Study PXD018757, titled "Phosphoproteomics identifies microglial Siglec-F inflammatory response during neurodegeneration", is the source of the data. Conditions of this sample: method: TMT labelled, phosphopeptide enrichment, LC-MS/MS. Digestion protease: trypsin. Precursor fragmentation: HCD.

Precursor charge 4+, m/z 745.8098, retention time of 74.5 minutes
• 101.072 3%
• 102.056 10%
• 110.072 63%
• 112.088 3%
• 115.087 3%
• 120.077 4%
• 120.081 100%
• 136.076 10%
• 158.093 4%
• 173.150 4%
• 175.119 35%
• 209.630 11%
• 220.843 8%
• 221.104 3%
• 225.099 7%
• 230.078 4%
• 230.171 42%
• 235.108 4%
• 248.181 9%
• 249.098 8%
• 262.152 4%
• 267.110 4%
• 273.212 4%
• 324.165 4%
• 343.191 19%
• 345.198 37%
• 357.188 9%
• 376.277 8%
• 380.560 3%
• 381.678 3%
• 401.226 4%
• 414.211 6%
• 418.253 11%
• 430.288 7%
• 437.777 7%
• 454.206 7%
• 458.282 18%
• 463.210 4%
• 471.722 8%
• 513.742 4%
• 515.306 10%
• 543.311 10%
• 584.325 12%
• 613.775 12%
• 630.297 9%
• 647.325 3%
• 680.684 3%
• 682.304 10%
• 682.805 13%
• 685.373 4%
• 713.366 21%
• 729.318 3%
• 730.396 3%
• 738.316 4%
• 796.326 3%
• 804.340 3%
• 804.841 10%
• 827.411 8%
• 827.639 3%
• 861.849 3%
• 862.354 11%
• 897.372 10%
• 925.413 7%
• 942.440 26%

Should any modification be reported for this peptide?
Yes, the peptide is modified: a TMT 6/10/11-plex tag on the N-terminus and phosphorylation on S4.

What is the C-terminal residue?
The residue is arginine (R).

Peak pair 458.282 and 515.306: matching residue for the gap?
Observed difference: 57.024. Matching residue: glycine (G). Residue mass: 57.021.

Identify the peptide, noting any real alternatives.
* [TMT6plex]-DIGS[Phospho]ENDFADDEHSTFEDNDSRR (confidence 99%)

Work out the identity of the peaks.
102.056 -> immonium E, 110.072 -> immonium H, 112.088 -> immonium R-17, 120.081 -> immonium F, 158.093 -> y1-17, 175.119 -> y1, 209.630 -> y3^2, 225.099 -> internal-HS, 230.078 -> internal-ND, 230.171 -> cleaved tag, 249.098 -> internal-EH-18, 267.110 -> internal-EH, 324.165 -> y5^2, 345.198 -> b1, 381.678 -> y6^2, 401.226 -> y3-17, 418.253 -> y3, 430.288 -> a2, 458.282 -> b2, 515.306 -> b3, 584.325 -> b4-98, 613.775 -> y10^2, 630.297 -> y5-17, 647.325 -> y5, 682.304 -> b4, 713.366 -> b5-98, 738.316 -> y12-17^2, 804.340 -> y13^2, 827.411 -> b6-98, 861.849 -> y14^2, 897.372 -> y15^2, 942.440 -> b7-98

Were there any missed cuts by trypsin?
1 skipped, after R22.